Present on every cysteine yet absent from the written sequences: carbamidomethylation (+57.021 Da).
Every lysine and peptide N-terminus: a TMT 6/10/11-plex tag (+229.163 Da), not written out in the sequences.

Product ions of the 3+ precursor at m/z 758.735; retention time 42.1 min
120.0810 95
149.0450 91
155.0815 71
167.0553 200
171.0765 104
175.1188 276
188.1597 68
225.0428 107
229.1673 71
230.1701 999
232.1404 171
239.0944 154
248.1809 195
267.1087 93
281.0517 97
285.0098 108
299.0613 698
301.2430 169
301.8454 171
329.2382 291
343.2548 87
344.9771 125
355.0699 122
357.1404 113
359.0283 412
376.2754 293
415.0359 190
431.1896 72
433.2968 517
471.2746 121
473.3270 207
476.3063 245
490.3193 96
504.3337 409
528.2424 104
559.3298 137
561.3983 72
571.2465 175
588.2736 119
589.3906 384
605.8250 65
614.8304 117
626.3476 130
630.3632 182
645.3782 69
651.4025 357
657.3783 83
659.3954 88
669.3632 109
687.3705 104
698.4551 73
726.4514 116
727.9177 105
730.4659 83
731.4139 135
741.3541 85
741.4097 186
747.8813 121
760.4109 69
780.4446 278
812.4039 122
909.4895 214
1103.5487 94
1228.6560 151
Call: VFIHGTGATDHEEFAGK, probability 0.99
PTMs: only the fixed ones
Elemental formula: C97[13C]8H158N24[15N]2O30
Monoisotopic mass: 2273.1846 Da
Share of listed intensity explained: 46%
Cleavages seen: 12 of 16
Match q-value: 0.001
Neutral mass: 2273.183 Da
Fragment assignments: 120.0810 Imm-F | 230.1701 whole tag | 301.2430 a1 | 329.2382 b1 | 376.2754 y1 | 433.2968 y2 | 471.2746 b7++ | 476.3063 b2 | 504.3337 y3 | 561.3983 a3 | 589.3906 b3 | 605.8250 b10-H2O++ | 614.8304 b10++ | 651.4025 y4 | 698.4551 a4 | 726.4514 b4 | 747.8813 b12++ | 780.4446 y5 | 812.4039 b13++ | 909.4895 y6 | 1228.6560 b10

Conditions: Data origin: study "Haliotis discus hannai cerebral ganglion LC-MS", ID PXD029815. Species of origin: Haliotis discus hannai. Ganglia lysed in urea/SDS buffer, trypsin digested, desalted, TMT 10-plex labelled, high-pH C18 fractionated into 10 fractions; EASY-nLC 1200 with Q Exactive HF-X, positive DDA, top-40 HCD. Experimental condition: run type: fraction series; material: cerebral ganglion; time of day: 00:00 (group D) and 12:00 (group L) mixed in TMT set. The proteins had been digested by trypsin. How were the ions fragmented? By HCD.